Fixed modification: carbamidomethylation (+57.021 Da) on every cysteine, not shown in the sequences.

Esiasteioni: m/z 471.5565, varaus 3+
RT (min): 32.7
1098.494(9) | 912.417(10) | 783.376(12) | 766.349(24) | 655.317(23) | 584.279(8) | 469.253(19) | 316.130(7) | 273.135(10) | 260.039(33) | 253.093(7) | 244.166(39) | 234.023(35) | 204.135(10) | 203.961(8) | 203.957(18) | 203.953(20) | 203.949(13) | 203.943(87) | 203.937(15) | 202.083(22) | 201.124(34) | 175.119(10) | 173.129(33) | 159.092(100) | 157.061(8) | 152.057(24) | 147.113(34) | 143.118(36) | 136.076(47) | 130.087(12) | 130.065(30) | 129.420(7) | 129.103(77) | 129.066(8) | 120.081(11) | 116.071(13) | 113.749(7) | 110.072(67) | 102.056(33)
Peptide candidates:
1. ISNWEQADHQGK (confidence 0.99)
Modified residues: none; Formula: C60H89N19O21; Monoisotopic mass: 1411.6480 Da; Mass error: -0.3 ppm; Matched intensity: 49%; Cleavage: one end was not made by the enzyme; Residues whose order the peaks leave open: I1-S2, H9-Q10
Peak annotations:
1098.494(9) y9 | 912.417(10) y8 | 783.376(12) y7 | 766.349(24) y7-NH3 | 655.317(23) y6 | 584.279(8) y5 | 469.253(19) y4 | 316.130(7) ? | 273.135(10) ? | 260.039(33) ? | 253.093(7) ? | 244.166(39) ? | 234.023(35) ? | 204.135(10) y2 | 203.961(8) ? | 203.957(18) ? | 203.953(20) ? | 203.949(13) ? | 203.943(87) ? | 203.937(15) ? | 202.083(22) ? | 201.124(34) b2 | 175.119(10) ? | 173.129(33) a2 | 159.092(100) Imm-W | 157.061(8) ? | 152.057(24) ? | 147.113(34) y1 | 143.118(36) ? | 136.076(47) ? | 130.087(12) y1-NH3 | 130.065(30) ? | 129.420(7) ? | 129.103(77) y1-H2O | 129.066(8) ? | 120.081(11) ? | 116.071(13) ? | 113.749(7) ? | 110.072(67) Imm-H | 102.056(33) Imm-E

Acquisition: Peptides were generated by digestion with trypsin. Source instrument: Q Exactive.